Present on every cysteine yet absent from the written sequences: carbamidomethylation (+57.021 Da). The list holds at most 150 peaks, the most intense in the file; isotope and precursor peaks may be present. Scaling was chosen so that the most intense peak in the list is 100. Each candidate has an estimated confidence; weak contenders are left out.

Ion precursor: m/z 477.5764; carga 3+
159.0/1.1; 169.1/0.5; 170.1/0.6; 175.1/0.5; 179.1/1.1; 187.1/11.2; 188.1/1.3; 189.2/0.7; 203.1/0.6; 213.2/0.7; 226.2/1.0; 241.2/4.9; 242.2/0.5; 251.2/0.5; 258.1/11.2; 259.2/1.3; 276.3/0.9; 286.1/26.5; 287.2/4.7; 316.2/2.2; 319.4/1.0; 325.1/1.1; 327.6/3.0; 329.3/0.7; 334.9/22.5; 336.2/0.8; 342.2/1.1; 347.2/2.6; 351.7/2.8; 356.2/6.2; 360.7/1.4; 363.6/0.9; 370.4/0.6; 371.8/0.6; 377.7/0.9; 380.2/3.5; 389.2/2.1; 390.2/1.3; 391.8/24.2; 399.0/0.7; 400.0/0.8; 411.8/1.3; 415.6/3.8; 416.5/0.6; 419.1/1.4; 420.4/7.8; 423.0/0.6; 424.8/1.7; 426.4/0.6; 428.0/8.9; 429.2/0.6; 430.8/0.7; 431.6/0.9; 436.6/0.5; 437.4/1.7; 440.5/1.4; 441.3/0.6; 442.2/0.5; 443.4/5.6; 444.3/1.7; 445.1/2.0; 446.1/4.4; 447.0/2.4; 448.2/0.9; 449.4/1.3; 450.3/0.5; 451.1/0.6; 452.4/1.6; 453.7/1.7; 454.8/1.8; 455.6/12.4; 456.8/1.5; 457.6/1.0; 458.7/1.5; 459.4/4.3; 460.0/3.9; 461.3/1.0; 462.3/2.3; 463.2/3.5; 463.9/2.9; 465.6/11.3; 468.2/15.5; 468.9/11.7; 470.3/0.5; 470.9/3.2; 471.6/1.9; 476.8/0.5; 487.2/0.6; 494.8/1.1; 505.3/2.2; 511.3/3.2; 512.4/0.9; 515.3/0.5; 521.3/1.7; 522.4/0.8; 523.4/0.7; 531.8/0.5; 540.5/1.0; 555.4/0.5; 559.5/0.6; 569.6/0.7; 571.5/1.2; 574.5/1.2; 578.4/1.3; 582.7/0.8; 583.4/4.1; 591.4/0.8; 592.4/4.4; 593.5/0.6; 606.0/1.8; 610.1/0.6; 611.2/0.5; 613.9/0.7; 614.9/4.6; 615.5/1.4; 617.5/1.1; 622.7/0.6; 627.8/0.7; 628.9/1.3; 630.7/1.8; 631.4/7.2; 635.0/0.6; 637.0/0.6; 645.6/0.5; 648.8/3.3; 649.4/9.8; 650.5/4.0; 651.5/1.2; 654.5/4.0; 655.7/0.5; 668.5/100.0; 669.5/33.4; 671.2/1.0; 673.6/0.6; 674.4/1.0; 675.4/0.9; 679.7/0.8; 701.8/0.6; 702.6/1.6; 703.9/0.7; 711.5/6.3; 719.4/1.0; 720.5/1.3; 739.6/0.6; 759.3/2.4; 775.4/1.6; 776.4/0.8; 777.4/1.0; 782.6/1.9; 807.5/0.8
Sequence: RVPVMAGAGSN(deam)NTR
Estimated confidence: probable, 90%
Other candidates: RVPVMAGAGSNN(deam)TR (outside chance, 10%)
Elemental formula: C57H99N21O20S
Theoretical neutral mass: 1429.7096 Da
Precursor mass error: -1.6 ppm
Source protein: 4-hydroxy-tetrahydrodipicolinate synthase (mosA, Q1MJ63)
Residues: 70-83
Taxon: Rhizobium johnstonii
Neutral mass: 1429.707 Da
Peak labels, assuming the first: y4 = 505.3; y5 = 592.4; y6 = 649.4; b5 = 583.4; b6 = 654.5; b7 = 711.5; b8++ = 391.8; b9++ = 420.4; y2-H2O = 258.1; y6-H2O = 631.4; y5 isotope = 593.5; y6 isotope = 650.5

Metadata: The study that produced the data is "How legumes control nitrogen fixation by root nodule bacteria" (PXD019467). Material from Rhizobium johnstonii 3841 was analysed. Enzymatic digestion was performed using trypsin. The fragmentation method was CID, and the measurements were made on LTQ Orbitrap. The fragment scans are low resolution (about ±0.5 m/z).